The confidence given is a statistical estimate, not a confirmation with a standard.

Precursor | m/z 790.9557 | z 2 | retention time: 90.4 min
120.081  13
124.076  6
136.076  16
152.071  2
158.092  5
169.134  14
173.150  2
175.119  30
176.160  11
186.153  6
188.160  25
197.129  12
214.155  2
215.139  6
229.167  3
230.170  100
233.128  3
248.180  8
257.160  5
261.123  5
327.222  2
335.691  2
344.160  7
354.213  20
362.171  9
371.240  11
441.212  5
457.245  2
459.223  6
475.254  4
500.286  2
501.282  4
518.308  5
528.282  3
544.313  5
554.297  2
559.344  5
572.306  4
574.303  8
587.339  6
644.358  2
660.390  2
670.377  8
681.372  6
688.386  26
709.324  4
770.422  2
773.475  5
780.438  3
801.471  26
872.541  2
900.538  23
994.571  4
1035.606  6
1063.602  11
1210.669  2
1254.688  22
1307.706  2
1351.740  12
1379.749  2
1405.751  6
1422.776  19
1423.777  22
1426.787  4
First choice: [+229.1629]-PPYTIVYFPVR
Posterior probability: 99%
Close rivals: none close
PTMs: a TMT 6/10/11-plex tag on the N-terminus | Precursor error: +0.2 ppm | Explained intensity: 70% | Backbone bonds with an ion: 8 of 10 | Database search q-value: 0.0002 | Protein: Glutathione S-transferase P 1 (Gstp1, P19157) | Residues: 2-12 | Organism: Mus musculus | Observed mass: 1579.897 Da
Ion assignments:
120.081  13 F immonium
124.076  6 ?
136.076  16 Y immonium
152.071  2 ?
158.092  5 y1-NH3
169.134  14 int(PV-CO)
173.150  2 ?
175.119  30 y1
176.160  11 ?
186.153  6 ?
188.160  25 ?
197.129  12 int(PV)
214.155  2 ?
215.139  6 int(TI)
229.167  3 ?
230.170  100 cleaved tag
233.128  3 int(PY-CO)
248.180  8 ?
257.160  5 y2-NH3
261.123  5 int(PY)
327.222  2 b1
335.691  2 ?
344.160  7 int(PYT-H2O)
354.213  20 y3-NH3
362.171  9 int(PYT)
371.240  11 y3
441.212  5 ?
457.245  2 ?
459.223  6 ?
475.254  4 int(PYTI)
500.286  2 ?
501.282  4 y4-NH3
518.308  5 y4
528.282  3 ?
544.313  5 ?
554.297  2 ?
559.344  5 a3
572.306  4 ?
574.303  8 ?
587.339  6 b3
644.358  2 ?
660.390  2 a4
670.377  8 b4-H2O
681.372  6 y5
688.386  26 b4
709.324  4 ?
770.422  2 ?
773.475  5 a5
780.438  3 y6
801.471  26 b5
872.541  2 a6
900.538  23 b6
994.571  4 y8
1035.606  6 a7
1063.602  11 b7
1210.669  2 b8
1254.688  22 y10
1307.706  2 ?
1351.740  12 ?
1379.749  2 ?
1405.751  6 ?
1422.776  19 ?
1423.777  22 ?
1426.787  4 ?

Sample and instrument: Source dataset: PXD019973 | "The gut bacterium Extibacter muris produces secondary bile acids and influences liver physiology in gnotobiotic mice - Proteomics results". The sample comes from Mus musculus. The sample: material: liver. Peptides were generated by digestion with trypsin. Data were collected on Q Exactive HF.